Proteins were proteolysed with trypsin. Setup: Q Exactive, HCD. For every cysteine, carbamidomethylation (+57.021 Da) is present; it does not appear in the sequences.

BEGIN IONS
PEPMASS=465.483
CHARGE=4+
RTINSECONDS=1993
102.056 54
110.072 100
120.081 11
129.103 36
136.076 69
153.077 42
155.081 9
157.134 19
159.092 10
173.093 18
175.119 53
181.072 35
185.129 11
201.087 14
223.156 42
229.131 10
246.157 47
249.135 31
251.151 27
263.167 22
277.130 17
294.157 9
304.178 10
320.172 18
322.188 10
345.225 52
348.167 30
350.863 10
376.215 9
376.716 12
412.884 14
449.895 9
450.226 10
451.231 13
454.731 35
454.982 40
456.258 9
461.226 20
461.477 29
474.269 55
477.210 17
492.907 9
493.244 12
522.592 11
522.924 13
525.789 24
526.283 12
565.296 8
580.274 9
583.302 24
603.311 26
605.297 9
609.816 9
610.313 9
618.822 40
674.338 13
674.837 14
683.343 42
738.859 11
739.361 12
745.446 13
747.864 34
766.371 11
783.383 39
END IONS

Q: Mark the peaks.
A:
  175.119 y1 +R
  246.157 y2 +A
  345.225 y3 +V
  474.269 y4 +E
  603.311 y5 +E
  766.371 y6 +Y
  525.789 y8^2 +RK
  350.863 y8^3
  583.302 y9^2 +D
  618.822 y10^2 +A
  412.884 y10^3
  683.343 y11^2 +E
  747.864 y12^2 +E
  783.383 y13^2 +A
  522.592 y13^3
  181.072 b1 +[+43.0058]-H
  294.157 b2 +I
  229.131 y2-17
  456.258 y4-18
  609.816 y10-18^2
  610.313 y10-17^2
  674.338 y11-18^2
  738.859 y12-18^2
  153.077 a1
  461.226 prec-17^4
  157.134 int IA-28
  173.093 int AE-28
  185.129 int IA
  201.087 int AE
  102.056 imm. E
  110.072 imm. H
  136.076 imm. Y
  461.477 prec-17^4 M+1
  522.924 y13^3 M+1
  674.837 y11-18^2 M+1
  739.361 y12-18^2 M+1

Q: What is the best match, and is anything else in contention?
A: [+43.0058]-HIAEEADRKYEEVAR
P(correct): 85%
Competing matches: anything else - 15%

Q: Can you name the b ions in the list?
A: b1 and b2.

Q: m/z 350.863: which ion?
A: That's y8^3 at m/z 350.863, in other words the last 8 residues (RKYEEVAR), charge 3+.